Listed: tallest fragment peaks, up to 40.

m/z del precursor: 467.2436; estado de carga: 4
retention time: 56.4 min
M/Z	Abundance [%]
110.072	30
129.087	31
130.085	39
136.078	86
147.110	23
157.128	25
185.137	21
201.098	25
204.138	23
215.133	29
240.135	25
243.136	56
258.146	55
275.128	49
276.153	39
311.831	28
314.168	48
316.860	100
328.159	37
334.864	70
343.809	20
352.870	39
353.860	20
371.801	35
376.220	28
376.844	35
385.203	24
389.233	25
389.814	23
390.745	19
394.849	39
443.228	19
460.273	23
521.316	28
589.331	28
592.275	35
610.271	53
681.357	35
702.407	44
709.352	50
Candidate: HHATYVAGANAALEALEK
Est. probability: 99%
Modifications: none
Calculated monoisotopic mass: 1864.9432 Da
Mass error: +1.1 ppm
Explained intensity: 43%
Bond coverage: 9 of 17
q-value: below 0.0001
Precursor neutral mass: 1864.945 Da
Ions assigned:
- y1, 147.110
- y2, 276.153
- y3, 389.233
- y4, 460.273
- y5, 589.331
- y6, 702.407
- b2, 275.128
- b5, 610.271
- b6, 709.352
- y1-NH3, 130.085
- y2-H2O, 258.146
- ALE internal, 314.168
- ANAA internal, 328.159
- Imm-H, 110.072
- Imm-Y, 136.078

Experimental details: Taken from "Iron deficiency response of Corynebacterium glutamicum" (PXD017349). Sample source (organism): Corynebacterium glutamicum ATCC 13032. Conditions of this sample: strain: ATCC 13032; genotype: wild type; material: cells; medium: glucose minimal medium; time: late exponential phase; treatment: regular iron; dose: 36 µM iron. The peptides result from digestion with trypsin. MS instrument: TripleTOF 6600.